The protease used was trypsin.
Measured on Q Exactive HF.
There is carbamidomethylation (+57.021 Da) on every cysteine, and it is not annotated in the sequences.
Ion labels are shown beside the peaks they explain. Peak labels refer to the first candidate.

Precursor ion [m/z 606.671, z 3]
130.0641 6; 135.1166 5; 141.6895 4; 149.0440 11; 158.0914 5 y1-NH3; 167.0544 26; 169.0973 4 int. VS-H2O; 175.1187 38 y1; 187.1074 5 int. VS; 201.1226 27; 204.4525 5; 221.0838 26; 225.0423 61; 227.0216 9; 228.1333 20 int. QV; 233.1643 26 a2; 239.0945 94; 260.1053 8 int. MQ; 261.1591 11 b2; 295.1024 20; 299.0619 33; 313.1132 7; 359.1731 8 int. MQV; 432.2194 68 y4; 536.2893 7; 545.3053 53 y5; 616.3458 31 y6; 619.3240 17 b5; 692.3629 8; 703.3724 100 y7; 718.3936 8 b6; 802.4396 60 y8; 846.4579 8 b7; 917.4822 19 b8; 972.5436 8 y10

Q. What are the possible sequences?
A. FLMQVVQAVVSAIGAER
Chance of being right: 99%
Alternative assignments: n/a